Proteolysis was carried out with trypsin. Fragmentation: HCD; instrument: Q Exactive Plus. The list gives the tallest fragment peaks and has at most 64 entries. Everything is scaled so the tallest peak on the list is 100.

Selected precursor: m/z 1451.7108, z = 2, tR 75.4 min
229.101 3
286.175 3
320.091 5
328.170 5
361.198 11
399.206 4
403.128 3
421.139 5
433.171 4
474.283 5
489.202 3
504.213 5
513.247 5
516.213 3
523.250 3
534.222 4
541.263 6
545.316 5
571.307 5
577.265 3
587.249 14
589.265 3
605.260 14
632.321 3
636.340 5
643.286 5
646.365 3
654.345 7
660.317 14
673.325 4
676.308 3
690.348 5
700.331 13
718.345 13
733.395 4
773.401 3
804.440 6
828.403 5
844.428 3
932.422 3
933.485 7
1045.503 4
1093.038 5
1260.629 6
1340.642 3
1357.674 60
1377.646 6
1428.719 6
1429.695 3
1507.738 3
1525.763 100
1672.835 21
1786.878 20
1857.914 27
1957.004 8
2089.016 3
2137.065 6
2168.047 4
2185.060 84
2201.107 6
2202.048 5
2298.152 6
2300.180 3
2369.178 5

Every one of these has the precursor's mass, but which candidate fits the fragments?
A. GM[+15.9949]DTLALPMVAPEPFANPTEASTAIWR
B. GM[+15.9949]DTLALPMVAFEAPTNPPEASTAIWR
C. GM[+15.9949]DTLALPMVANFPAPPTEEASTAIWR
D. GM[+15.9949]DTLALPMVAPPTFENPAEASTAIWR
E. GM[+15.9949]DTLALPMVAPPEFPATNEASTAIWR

Final answer: C, GM[+15.9949]DTLALPMVANFPAPPTEEASTAIWR.

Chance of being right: 99%
Fragment annotation:
1525.763,y(14)
2185.060,y(20)
1357.674,y(12)
1857.914,y(17)
1672.835,y(15)
1786.878,y(16)
660.317,internal-PMVANF
605.260,b(6)
587.249,b(6)-18
700.331,b(7)-18
718.345,b(7)
361.198,y(2)
1957.004,y(18)
654.345,b(7)-64
933.485,y(8)
541.263,b(6)-64
2298.152,y(21)
804.440,y(7)
1260.629,y(11)
1377.646,b(13)
1428.719,y(13)
328.170,internal-PMV
690.348,a(7)
2369.178,y(22)
513.247,internal-PMVAN
828.403,y(15)-17^2
474.283,y(3)
545.316,y(4)
421.139,b(4)
1093.038,y(20)^2
320.091,b(3)
2168.047,y(20)-17
534.222,b(5)
733.395,y(6)
1045.503,b(10)
399.206,internal-PMVA
516.213,b(5)-18
229.101,internal-PM
646.365,y(5)
403.128,b(4)-18
286.175,internal-TLA
1507.738,y(14)-18
577.265,a(6)
1340.642,y(12)-17